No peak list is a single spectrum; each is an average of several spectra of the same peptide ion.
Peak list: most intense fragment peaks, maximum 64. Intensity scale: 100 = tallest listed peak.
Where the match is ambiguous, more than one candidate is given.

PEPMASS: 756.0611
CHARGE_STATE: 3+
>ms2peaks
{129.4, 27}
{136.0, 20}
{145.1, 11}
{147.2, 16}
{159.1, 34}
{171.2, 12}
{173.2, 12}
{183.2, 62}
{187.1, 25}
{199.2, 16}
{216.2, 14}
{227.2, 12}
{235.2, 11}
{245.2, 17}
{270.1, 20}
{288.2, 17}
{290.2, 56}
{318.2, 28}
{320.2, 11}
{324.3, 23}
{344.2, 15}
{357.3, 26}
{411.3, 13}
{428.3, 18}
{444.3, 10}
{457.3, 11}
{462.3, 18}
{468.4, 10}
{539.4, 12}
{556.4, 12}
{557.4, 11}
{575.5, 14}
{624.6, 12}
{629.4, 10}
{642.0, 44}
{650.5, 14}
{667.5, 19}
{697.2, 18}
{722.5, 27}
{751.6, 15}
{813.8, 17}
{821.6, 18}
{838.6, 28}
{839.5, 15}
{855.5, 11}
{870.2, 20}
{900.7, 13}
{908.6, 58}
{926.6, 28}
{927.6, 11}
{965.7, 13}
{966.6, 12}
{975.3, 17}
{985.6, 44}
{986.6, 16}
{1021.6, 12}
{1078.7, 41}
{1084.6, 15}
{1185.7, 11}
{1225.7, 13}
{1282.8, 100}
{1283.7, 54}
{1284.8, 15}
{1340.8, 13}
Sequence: MWPLLSGAQPTVFSGHEAPIK (prob. 99%)
Modified residues: none | Molecular formula: C105H160N26O28S | Calculated mass: 2265.1616 Da | Bond coverage: 14 of 20 | Residues whose order the peaks leave open: M1-W2, S6-Q9, G15-H16, P19-I20
Peak annotations: y1 at 147.2, immonium W at 159.1, a2 at 290.2, b2 at 318.2, y3 at 357.3, y4-17 at 411.3, y4 at 428.3, y5-18 at 539.4, y5 at 557.4, y12(2+) at 642.0, y19(3+) at 650.5, y7 at 751.6, y16(2+) at 813.8, y8 at 838.6, y8+i at 839.5, b16(2+) at 855.5, y17(2+) at 870.2, y18(2+) at 926.6, y19(2+) at 975.3, y9 at 985.6, y9+i at 986.6, y10 at 1084.6, y11 at 1185.7, y12 at 1282.8, y12+i at 1283.7

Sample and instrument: The biological material was derived from Zea mays. Fragmentation technique: HCD. MS2 resolution: low (0.5 m/z tolerance).